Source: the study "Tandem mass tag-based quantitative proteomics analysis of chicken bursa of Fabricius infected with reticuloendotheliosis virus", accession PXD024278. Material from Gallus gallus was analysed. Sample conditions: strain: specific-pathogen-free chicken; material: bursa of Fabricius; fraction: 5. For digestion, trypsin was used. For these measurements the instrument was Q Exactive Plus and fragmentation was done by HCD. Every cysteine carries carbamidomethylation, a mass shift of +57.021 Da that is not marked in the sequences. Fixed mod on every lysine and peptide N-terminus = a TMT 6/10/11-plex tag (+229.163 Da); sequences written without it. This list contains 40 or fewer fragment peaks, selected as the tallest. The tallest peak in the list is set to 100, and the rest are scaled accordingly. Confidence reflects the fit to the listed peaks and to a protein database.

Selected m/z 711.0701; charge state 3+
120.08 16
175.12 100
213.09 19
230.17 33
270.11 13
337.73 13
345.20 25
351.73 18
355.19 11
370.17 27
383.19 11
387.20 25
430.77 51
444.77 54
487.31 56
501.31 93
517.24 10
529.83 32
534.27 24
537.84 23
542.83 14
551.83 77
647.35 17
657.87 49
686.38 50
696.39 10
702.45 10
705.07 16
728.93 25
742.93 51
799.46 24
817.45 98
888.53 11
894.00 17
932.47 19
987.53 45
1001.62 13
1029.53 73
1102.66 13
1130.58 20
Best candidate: DKWLTPDGLIFPDR
Match probability: 0.99
Mods: only the fixed ones
Elemental formula: C94[13C]8H157N21[15N]2O26
Precursor mass error: +0.3 ppm
Share of listed intensity explained: 80%
Bonds covered: 12 of 13
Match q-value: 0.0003
Protein match: type I protein arginine methyltransferase (prmt1, A0A292SXQ0)
Protein's organism: Gallus gallus
Order taken from the database: P12-D13
Labelled peaks:
- 175.12: y1
- 387.20: y3
- 534.27: y4
- 647.35: y5
- 817.45: y7
- 932.47: y8
- 1029.53: y9
- 1130.58: y10
- 894.00: y13++
- 345.20: b1
- 702.45: b2
- 351.73: b2++
- 888.53: b3
- 444.77: b3++
- 1001.62: b4
- 501.31: b4++
- 1102.66: b5
- 551.83: b5++
- 657.87: b7++
- 686.38: b8++
- 742.93: b9++
- 799.46: b10++
- 370.17: y3-NH3
- 517.24: y4-NH3
- 542.83: b5-H2O++
- 705.07: precursor-H2O+++
- 213.09: internal PD
- 270.11: internal PDG
- 383.19: internal PDGL
- 120.08: imm F
- 230.17: tag ion